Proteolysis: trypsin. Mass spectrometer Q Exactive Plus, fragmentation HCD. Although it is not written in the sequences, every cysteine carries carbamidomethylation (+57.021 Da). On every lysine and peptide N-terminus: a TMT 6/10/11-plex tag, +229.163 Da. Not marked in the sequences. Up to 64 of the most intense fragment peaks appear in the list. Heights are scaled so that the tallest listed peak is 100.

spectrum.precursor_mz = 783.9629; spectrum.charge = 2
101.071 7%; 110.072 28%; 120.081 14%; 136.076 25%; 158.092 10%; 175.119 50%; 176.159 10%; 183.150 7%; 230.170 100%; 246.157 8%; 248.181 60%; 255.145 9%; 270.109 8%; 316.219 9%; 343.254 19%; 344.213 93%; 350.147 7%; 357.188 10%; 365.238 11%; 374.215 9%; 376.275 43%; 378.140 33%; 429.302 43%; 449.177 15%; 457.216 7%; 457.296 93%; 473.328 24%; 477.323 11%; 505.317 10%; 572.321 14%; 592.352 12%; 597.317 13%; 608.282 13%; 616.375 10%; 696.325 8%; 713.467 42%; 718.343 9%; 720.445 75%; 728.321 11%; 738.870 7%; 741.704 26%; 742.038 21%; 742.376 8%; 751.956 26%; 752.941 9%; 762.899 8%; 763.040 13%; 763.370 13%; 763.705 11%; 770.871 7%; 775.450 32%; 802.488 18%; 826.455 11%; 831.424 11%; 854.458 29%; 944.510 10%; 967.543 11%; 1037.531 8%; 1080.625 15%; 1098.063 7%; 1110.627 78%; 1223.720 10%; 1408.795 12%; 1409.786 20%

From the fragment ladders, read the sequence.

The precursor has m/z 783.9629 and charge 2+, which gives a neutral mass of 1565.911 Da.

The y ions, taken from the C-terminus, build up from water plus a proton (19.018):
y1 175.119: +156.101 = R
y2 246.157: +71.038 = A
y3 374.215: +128.058 = Q
y ion 713.467: +339.252 = a gap, left open
y ion 1110.627: +397.160 = a gap, left open
y ion 1223.720: +113.093 = L/I
From: last y ion; to: whole peptide (MH+); difference: 343.20 = N with the terminal +229.16

b ions: N-terminus first, starting mass one proton (1.007):
b1 344.213: +343.206 = N with the terminal +229.16
b2 457.296: +113.083 = L/I
b ion 854.458: +397.162 = a gap, left open
b ion 967.543: +113.085 = L/I
b ion 1080.625: +113.082 = L/I

From b 1080.625, y 374.215 and the neutral mass: 113.09 = L/I

Putting the steps together: NL{397.162}LLLQAR. This is not a full sequence. L is written for L/I.

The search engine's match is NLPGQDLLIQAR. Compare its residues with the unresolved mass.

The gap of 397.162 is PGQD, calculated 397.160.
Whole peptide: calculated 1565.909 Da, measured 1565.911.

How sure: 99%
Peak annotations:
imm. Q	101.071
y1-NH3	158.092
y1	175.119
tag ion	230.170
y2	246.157
a1	316.219
b1	344.213
y3-NH3	357.188
y3	374.215
a2	429.302
b2	457.296
y6	713.467
p-NH3++	775.450
b6	854.458
b7	967.543
b8	1080.625
y10	1110.627
y11	1223.720
Looks chimeric with: EACQLLISGCGEPLSEK, charge 3, m/z 783.75; its peaks: y1 376.275, y2 505.317, y3 592.352, b4 718.343, y5 802.488, b5 831.424, b6 944.510